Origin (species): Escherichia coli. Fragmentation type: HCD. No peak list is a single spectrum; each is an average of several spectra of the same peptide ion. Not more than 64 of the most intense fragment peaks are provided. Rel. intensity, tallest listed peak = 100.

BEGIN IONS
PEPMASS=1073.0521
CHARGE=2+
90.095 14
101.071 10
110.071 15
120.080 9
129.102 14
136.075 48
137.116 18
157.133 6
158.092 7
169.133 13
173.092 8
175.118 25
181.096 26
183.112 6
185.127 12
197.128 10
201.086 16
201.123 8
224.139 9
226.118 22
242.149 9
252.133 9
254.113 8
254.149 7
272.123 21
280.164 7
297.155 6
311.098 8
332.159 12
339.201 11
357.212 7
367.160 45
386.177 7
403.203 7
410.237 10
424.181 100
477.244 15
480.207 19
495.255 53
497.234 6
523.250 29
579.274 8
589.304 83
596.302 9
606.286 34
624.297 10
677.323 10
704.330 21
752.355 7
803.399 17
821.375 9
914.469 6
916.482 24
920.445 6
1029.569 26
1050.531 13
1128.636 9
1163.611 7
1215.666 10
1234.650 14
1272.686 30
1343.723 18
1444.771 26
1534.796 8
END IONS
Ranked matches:
#1 M(cam)LGADGVTAGSVLLVDSVNNR [55%]
#2 MLGAD(cam)GVTAGSVLLVDSVNNR [35%]
#3 (cam)-MLGADGVTAGSVLLVDSVNNR [10%]
From protein: Penicillin-binding protein activator LpoB (lpoB, P0AB38) | Organism: Escherichia coli
Fragment ions for the leading candidate: y1 (175.12); y3 (403.20); y5 (589.30); y6 (704.33); y7 (803.40); y8 (916.48); y9 (1029.57); y10 (1128.64); y11 (1215.67); y12 (1272.69); y13 (1343.72); y14 (1444.77); y1-NH3 (158.09); y3-NH3 (386.18); internal LGA (242.15); internal DGV (272.12); internal GSVL (357.21)